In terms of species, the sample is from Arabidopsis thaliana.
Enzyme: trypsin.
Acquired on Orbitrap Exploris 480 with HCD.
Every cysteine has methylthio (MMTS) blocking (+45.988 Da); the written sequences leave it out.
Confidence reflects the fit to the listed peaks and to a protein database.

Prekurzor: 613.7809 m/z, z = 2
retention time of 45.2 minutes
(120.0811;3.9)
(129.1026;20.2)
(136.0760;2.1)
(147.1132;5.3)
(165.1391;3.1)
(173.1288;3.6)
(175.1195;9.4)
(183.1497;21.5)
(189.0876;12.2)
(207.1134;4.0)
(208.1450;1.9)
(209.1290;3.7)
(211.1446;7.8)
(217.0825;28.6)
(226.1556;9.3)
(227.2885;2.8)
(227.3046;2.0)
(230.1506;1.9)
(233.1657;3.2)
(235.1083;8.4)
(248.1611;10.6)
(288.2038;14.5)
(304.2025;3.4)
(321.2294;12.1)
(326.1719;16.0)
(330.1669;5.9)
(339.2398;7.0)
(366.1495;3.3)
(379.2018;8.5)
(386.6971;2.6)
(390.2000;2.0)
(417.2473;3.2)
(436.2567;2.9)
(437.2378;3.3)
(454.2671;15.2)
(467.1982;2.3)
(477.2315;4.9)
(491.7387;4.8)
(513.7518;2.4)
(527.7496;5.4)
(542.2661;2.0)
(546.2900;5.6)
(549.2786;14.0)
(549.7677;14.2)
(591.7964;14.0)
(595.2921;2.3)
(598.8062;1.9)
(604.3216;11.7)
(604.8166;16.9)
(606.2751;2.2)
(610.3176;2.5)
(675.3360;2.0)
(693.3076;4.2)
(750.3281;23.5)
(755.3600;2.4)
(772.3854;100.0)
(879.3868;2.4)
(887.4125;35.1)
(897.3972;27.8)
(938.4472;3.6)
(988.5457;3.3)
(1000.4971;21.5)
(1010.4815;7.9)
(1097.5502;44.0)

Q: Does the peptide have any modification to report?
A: No.

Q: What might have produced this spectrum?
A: SEIFGSESGGEK [99%]

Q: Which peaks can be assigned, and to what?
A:
120.0811: F immonium
129.1026: y1-18
147.1132: y1
189.0876: a2
217.0825: b2
330.1669: b3
390.2000: y4
477.2315: b4
606.2751: y6
693.3076: y7
750.3281: b7
879.3868: y9-18
897.3972: y9
1010.4815: y10

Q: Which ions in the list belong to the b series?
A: b2, b3, b4 and b7.

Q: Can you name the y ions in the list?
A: y1, y4, y6, y7, y9 and y10.

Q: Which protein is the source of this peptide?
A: GMP synthase [glutamine-hydrolyzing] (At1g63660, Q9CAD1), residues 124 to 135; the same sequence is also encoded elsewhere (other genes: 3).